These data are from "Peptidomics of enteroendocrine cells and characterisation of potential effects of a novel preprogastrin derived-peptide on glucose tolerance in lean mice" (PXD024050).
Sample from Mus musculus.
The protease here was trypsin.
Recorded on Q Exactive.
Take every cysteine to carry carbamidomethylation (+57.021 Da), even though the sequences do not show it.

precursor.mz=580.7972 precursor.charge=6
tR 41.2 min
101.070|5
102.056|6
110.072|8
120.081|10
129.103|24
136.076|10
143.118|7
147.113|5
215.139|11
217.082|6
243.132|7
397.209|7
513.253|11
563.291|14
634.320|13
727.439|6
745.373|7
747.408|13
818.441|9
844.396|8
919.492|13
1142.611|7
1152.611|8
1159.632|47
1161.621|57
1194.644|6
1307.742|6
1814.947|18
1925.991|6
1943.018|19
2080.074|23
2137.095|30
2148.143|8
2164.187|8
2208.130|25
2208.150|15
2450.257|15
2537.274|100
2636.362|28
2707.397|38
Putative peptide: NNRQPYAVSELAGHQTSAESWGTGRAVARIPR
Estimated confidence: 0.90
Molecular formula: C148H235N51O47 | Monoisotopic mass: 3478.7566 Da | Bond coverage: 10 of 31 | Protein: Large ribosomal subunit protein uL4 (Rpl4, Q9D8E6) | Protein positions: 47-78 | Species: Mus musculus | Neutral mass: 3478.740 Da | Order taken from the database: N1-Q4, P5-Y6, E10-L11, T16-R32
Fragment ions: 101.070 = Q immonium; 102.056 = E immonium; 110.072 = H immonium; 136.076 = Y immonium; 217.082 = SE internal; 513.253 = b4; 844.396 = b7; 1814.947 = y17; 1925.991 = y18-NH3; 1943.018 = y18; 2080.074 = y19; 2137.095 = y20; 2208.130 = y21; 2450.257 = y23; 2537.274 = y24; 2636.362 = y25; 2707.397 = y26
Probably co-isolated: EITALAPSTMK (2+, m/z 581.31): 147.113 = y1; 243.132 = b2; 634.320 = y6; 747.408 = y7; 818.441 = y8; 919.492 = y9